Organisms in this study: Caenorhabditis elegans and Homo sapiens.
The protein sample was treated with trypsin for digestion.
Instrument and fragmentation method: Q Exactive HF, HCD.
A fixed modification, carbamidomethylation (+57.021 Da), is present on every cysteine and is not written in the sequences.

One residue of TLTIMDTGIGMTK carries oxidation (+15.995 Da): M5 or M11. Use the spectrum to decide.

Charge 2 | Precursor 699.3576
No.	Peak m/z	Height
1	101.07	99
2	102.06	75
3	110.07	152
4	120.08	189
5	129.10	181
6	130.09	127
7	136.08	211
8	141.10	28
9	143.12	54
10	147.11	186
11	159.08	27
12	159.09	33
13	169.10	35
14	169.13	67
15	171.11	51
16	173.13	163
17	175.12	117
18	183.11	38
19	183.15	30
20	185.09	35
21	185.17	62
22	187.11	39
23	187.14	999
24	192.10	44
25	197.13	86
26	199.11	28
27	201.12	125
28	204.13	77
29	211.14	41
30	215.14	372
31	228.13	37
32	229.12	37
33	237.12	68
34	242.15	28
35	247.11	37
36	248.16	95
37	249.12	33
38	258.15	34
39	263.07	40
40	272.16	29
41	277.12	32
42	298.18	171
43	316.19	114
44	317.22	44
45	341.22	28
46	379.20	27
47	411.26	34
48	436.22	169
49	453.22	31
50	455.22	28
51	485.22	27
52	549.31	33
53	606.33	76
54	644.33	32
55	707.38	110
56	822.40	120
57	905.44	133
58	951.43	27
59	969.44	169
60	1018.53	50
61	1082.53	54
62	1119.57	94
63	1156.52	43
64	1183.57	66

It is M5, and not M11, that fits y4 at 436.22, y7 at 707.38 and y8 at 822.40. The modification lies on M5, hence TLTIM(ox)DTGIGMTK.

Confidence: 99%
Peak annotations:
  129.10 y1-H2O
  130.09 y1-NH3
  143.12 internal GI-CO
  147.11 y1
  159.08 internal TG
  171.11 internal GI
  187.14 a2
  197.13 b2-H2O
  215.14 b2
  228.13 internal GIG
  248.16 y2
  263.07 internal M(ox)D
  272.16 internal TGI
  298.18 b3-H2O
  316.19 b3
  379.20 y3
  411.26 b4-H2O
  436.22 y4
  485.22 y9^2+
  549.31 y5
  606.33 y6
  707.38 y7
  822.40 y8
  905.44 y9-CH4SO
  951.43 y9-H2O
  969.44 y9
  1018.53 y10-CH4SO
  1082.53 y10
  1119.57 y11-CH4SO
  1183.57 y11